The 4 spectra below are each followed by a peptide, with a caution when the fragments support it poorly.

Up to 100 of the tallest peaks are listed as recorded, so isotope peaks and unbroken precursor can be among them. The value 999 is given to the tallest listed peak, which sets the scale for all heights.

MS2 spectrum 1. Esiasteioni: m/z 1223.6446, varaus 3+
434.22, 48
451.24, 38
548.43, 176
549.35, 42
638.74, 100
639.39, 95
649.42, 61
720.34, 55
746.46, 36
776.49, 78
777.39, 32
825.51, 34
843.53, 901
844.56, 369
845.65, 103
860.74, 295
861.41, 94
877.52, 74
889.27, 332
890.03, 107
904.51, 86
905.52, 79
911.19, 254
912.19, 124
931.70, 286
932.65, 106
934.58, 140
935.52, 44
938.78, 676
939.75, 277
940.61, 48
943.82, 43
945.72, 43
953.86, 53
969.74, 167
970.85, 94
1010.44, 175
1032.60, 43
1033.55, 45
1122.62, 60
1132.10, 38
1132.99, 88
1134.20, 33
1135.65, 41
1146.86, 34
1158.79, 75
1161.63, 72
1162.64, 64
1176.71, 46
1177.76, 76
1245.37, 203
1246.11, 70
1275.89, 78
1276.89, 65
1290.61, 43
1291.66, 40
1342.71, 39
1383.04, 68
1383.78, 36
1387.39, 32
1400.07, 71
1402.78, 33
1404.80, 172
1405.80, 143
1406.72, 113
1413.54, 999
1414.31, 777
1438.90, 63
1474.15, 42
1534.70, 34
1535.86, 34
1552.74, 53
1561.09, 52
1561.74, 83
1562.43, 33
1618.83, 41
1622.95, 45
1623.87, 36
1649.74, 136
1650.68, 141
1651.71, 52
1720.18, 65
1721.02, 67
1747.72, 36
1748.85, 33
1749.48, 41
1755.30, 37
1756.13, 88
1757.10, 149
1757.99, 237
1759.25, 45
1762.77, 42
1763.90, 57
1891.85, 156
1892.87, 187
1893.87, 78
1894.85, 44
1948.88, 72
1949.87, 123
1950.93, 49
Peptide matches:
* [TMTpro]-EQTLQGAEEDEDLEGPPSYK[TMTpro]PPTPK[TMTpro] via the M+1 peak: very likely
* [TMTpro]-EQTLQ[Deamidated]GAEEDEDLEGPPSYK[TMTpro]PPTPK[TMTpro]: long shot
Backbone bonds with an ion: 20 of 24
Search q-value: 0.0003
Protein's organism: Homo sapiens
Stretches of unproven order: Q2-L4, G6-A7, P17-S18
Fragment annotation, taking the likeliest candidate: 434.22 (b1) | 451.24 (y1) | 548.43 (y2) | 549.35 (y2 M+1) | 638.74 (y6++) | 649.42 (y3) | 746.46 (y4) | 776.49 (b4) | 777.39 (b4 M+1) | 843.53 (y5) | 844.56 (y5 M+1) | 860.74 (y10++) | 889.27 (y11++) | 904.51 (b5) | 1010.44 (y13++) | 1032.60 (b7) | 1132.10 (y15++) | 1161.63 (b8) | 1162.64 (b8 M+1) | 1245.37 (y17-H2O++) | 1275.89 (y6) | 1276.89 (y6 M+1) | 1290.61 (b9) | 1291.66 (b9 M+1) | 1413.54 (b20++) | 1438.90 (y7) | 1534.70 (b11) | 1535.86 (b11 M+1) | 1622.95 (y9) | 1623.87 (y9 M+1) | 1649.74 (b12) | 1650.68 (b12 M+1) | 1762.77 (b13) | 1763.90 (b13 M+1) | 1891.85 (b14) | 1892.87 (b14 M+1) | 1948.88 (b15)

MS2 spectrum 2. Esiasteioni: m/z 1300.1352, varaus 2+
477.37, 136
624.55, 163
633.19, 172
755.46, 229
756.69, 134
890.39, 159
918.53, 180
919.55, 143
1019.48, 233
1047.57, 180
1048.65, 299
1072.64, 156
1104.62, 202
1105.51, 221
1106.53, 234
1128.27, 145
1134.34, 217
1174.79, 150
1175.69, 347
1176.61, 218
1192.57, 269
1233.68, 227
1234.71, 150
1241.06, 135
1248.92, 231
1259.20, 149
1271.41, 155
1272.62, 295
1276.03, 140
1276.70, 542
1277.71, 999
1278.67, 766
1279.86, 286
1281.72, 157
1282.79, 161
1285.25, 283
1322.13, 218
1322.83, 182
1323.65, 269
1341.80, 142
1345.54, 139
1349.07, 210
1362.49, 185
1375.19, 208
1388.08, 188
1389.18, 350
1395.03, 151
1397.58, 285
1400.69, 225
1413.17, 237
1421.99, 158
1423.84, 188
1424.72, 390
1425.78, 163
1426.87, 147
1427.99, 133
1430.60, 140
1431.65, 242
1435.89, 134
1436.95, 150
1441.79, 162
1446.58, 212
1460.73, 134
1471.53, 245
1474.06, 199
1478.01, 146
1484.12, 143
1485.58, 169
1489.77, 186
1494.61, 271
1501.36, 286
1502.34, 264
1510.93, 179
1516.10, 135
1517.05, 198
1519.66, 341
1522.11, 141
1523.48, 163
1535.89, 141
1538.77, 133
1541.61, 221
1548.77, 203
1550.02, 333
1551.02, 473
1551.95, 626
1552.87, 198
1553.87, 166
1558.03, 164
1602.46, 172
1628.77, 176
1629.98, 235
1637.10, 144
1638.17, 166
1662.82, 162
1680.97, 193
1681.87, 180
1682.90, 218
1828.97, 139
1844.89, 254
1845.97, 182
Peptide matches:
* [TMTpro]-ATFMYEQFPELMNMLWSR via the M+1 peak: toss-up
* [TMTpro]-ATFMYEQ[Deamidated]FPELMNMLWSR: long shot
* [TMTpro]-ATFMYEQFPELMN[Deamidated]MLWSR: long shot
Fragment annotation, taking the likeliest candidate: 477.37 (b2) | 624.55 (b3) | 755.46 (b4) | 918.53 (b5) | 1047.57 (b6) | 1175.69 (b7) | 1176.61 (b7 M+1) | 1276.70 (y10) | 1322.83 (b8) | 1423.84 (y11) | 1548.77 (b10) | 1551.95 (y12) | 1552.87 (y12 M+1) | 1662.82 (y13-H2O) | 1680.97 (y13) | 1681.87 (y13 M+1)

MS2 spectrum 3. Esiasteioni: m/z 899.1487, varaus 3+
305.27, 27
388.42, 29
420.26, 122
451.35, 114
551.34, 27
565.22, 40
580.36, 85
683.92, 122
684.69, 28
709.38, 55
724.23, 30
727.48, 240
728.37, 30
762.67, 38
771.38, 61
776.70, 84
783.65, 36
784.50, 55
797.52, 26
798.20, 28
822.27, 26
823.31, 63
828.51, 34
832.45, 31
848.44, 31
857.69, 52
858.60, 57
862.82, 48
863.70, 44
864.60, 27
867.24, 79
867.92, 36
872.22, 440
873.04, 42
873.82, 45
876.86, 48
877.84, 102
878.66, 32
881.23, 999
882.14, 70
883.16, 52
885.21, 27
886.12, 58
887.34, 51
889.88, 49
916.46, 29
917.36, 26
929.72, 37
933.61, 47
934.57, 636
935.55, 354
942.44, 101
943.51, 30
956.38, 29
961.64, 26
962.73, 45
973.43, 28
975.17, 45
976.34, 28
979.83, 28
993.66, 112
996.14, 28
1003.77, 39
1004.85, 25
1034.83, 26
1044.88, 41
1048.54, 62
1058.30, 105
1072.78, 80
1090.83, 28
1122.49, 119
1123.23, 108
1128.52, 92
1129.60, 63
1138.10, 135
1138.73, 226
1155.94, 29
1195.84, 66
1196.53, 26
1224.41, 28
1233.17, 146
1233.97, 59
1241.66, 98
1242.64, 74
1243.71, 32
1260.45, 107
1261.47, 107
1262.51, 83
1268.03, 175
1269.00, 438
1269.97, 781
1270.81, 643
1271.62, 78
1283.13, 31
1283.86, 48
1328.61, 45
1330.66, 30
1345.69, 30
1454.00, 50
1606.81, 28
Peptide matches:
* [TMTpro]-DMGYGNWISK[TMTpro]PQEEK[TMTpro] via the M+1 peak: very likely
Backbone bonds with an ion: 12 of 14
Protein's organism: Homo sapiens
Stretches of unproven order: G3-Y4, P11-Q12
Fragment annotation: 420.26 (b1) | 451.35 (y1) | 551.34 (b2) | 580.36 (y2) | 683.92 (y6++) | 709.38 (y3) | 727.48 (y7++) | 771.38 (b4) | 828.51 (b5) | 872.22 (b10-H2O++) | 881.23 (b10++) | 934.57 (y5) | 935.55 (y5 M+1) | 942.44 (b6) | 943.51 (b6 M+1) | 962.73 (y11++) | 993.66 (b12++) | 1058.30 (b13++) | 1072.78 (y13++) | 1122.49 (b14++) | 1128.52 (b7) | 1129.60 (b7 M+1) | 1138.10 (y14++) | 1241.66 (b8) | 1242.64 (b8 M+1) | 1328.61 (b9) | 1454.00 (y7)

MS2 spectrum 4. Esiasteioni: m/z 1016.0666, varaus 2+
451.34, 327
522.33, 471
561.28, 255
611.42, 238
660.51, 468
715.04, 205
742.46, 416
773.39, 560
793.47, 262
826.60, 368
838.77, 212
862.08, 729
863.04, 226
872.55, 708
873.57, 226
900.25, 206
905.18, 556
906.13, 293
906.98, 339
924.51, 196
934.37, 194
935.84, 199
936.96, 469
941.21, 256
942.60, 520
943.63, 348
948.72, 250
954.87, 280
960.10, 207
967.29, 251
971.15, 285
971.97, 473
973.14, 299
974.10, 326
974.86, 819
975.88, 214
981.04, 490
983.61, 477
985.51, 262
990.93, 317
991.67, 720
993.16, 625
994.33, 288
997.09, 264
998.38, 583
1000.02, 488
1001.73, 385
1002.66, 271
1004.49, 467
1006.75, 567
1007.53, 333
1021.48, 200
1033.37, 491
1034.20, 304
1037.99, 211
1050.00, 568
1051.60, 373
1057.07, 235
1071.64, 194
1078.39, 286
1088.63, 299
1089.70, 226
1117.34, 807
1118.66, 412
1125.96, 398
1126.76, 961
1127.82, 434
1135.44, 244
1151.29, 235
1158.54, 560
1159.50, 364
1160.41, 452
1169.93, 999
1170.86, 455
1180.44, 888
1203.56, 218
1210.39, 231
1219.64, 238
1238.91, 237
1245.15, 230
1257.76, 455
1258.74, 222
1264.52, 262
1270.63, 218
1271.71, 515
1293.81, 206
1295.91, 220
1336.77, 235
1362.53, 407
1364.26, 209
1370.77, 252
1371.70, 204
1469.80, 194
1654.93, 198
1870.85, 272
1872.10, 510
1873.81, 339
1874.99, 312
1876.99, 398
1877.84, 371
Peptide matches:
* [TMTpro]-AANVLVSESLMC[Carbamidomethyl]K[TMTpro] via the M+1 peak: near certain
Backbone bonds with an ion: 9 of 12
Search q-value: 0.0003
Protein's organism: Homo sapiens
Stretches of unproven order: A2-N3, S7-E8, S9-L10
Fragment annotation: 451.34 (y1) | 561.28 (b3) | 611.42 (y2) | 660.51 (b4) | 742.46 (y3) | 773.39 (b5) | 872.55 (b6) | 873.57 (b6 M+1) | 924.51 (y5-H2O) | 942.60 (y5) | 943.63 (y5 M+1) | 1006.75 (prec-H2O++) | 1071.64 (y6 or b8-NH3) | 1088.63 (b8) | 1089.70 (b8 M+1) | 1158.54 (y7) | 1159.50 (y7 M+1) | 1257.76 (y8) | 1258.74 (y8 M+1) | 1270.63 (b10-H2O) | 1370.77 (y9) | 1371.70 (y9 M+1) | 1469.80 (y10) | 1654.93 (y12)

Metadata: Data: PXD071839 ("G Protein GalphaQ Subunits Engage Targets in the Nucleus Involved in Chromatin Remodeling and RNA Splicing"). Source organism: Homo sapiens. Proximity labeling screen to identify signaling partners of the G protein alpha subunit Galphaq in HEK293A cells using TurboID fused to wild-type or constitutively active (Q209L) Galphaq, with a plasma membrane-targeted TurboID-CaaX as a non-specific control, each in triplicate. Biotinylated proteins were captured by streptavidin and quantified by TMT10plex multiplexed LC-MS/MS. Sample details: strain: HEK293A; material: cells; extract: streptavidin pulldown of biotinylated proteins; multiplexed conditions: Galphaq(Q209L)-TurboID, Galphaq(wild type)-TurboID, TurboID-CaaX control. The digesting enzyme was trypsin. The fragmentation method was CID, and the measurements were made on Orbitrap Fusion. The fragment scans are low resolution (about ±0.5 m/z).